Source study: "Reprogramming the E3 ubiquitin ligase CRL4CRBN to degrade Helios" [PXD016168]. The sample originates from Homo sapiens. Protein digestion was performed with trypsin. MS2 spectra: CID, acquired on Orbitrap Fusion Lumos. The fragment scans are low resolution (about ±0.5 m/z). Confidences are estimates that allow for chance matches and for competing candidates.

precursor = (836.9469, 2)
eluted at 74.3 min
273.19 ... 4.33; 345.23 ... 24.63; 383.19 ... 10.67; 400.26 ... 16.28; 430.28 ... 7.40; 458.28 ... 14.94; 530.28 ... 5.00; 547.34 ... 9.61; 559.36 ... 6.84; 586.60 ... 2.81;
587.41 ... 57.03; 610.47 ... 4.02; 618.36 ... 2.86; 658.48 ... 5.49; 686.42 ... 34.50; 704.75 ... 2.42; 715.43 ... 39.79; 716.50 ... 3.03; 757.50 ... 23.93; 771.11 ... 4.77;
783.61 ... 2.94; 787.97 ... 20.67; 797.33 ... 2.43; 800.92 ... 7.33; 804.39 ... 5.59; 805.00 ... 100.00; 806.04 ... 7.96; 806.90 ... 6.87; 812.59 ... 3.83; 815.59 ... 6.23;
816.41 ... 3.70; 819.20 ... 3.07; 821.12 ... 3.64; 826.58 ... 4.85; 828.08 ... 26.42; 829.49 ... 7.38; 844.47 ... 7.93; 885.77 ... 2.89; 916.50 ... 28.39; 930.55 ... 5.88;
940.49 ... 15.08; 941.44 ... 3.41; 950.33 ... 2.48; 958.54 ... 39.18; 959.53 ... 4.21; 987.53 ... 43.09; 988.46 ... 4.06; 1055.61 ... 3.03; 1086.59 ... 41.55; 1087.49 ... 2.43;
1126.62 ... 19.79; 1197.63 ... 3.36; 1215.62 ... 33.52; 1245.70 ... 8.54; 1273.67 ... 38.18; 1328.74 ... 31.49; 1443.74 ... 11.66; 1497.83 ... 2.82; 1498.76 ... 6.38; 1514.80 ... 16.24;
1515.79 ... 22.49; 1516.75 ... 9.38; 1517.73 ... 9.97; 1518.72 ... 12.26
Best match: [TMT6plex]-DIEVASNPAFPQR
Est. probability: 99%
Calculated mass: 1671.8783 Da | Precursor error: +0.6 ppm | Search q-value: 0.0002 | Species: Homo sapiens | Observed mass: 1671.879 Da
Marked peaks: 345.23 is b1; 383.19 is y3-NH3; 400.26 is y3; 430.28 is a2; 458.28 is b2; 530.28 is y4-NH3; 547.34 is y4; 559.36 is a3; 587.41 is b3; 618.36 is y5; 658.48 is a4; 686.42 is b4; 715.43 is y6; 716.50 is y6 13C; 757.50 is b5; 826.58 is b6-H2O; 828.08 is precursor-H2O++; 829.49 is y7; 844.47 is b6; 916.50 is y8; 930.55 is a7; 940.49 is b7-H2O; 958.54 is b7; 959.53 is b7 13C; 987.53 is y9; 988.46 is y9 13C; 1055.61 is b8; 1086.59 is y10; 1087.49 is y10 13C; 1126.62 is b9; 1197.63 is y11-H2O; 1215.62 is y11; 1245.70 is a10; 1273.67 is b10; 1328.74 is y12; 1498.76 is b12